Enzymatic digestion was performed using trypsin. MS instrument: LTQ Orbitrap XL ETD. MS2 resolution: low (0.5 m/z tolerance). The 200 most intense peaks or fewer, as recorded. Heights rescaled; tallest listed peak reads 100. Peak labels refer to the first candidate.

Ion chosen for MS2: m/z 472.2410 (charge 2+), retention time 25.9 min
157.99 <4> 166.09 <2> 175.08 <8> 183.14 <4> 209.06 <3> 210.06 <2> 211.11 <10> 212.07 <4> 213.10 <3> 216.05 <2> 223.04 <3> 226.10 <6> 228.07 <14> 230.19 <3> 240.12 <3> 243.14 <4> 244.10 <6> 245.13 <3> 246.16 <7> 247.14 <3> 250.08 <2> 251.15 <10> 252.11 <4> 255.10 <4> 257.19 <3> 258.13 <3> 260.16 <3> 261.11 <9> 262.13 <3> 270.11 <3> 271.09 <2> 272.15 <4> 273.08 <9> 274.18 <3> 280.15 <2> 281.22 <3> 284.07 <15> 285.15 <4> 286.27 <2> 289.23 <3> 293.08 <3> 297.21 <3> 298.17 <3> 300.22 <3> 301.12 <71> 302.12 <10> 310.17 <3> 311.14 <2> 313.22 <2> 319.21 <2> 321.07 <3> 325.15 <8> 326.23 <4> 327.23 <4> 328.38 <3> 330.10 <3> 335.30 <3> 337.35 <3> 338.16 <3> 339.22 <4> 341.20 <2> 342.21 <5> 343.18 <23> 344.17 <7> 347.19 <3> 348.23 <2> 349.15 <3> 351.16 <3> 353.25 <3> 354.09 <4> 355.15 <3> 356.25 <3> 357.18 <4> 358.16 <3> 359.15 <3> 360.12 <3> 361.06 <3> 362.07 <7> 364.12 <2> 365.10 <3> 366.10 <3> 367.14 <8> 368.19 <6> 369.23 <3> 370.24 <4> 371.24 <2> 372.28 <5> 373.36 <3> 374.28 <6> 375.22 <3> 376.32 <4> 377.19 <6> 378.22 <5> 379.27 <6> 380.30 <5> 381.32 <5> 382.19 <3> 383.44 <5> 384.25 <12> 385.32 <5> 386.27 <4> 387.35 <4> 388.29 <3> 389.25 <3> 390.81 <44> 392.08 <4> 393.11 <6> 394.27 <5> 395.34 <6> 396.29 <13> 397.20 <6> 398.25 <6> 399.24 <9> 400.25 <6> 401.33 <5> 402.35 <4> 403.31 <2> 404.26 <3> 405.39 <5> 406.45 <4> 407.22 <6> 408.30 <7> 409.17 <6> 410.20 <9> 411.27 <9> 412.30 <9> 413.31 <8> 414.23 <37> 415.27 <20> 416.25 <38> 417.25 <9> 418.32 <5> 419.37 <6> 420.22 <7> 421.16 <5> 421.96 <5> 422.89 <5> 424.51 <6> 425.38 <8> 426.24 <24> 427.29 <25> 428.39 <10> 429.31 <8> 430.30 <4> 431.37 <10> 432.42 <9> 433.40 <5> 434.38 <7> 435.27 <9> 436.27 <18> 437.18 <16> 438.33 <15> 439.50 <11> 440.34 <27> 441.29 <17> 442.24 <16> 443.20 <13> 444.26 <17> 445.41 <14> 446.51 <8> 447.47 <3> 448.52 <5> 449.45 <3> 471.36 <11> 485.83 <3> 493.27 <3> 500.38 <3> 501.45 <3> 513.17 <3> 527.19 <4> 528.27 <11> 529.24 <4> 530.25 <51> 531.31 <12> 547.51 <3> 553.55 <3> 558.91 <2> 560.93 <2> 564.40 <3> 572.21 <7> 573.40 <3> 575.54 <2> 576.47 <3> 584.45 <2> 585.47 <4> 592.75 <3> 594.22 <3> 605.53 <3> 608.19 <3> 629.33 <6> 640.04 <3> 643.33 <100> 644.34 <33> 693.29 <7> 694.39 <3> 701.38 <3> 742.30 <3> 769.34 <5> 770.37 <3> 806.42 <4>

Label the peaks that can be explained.
175.08 = y1 | 273.08 = a2 | 301.12 = b2 | 319.21 = y3 | 390.81 = y7(2+) | 396.29 = b3-H2O | 399.24 = y4-NH3 | 414.23 = b3 | 416.25 = y4 | 417.25 = y4 M+1 | 528.27 = b4 | 529.24 = b4 M+1 | 530.25 = y5 | 531.31 = y5 M+1 | 643.33 = y6 | 644.34 = y6 M+1 | 769.34 = b7 | 770.37 = b7 M+1

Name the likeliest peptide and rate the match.
* YHLNPSGR, very strong, 99%

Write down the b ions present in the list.
b2, b3, b4 and b7.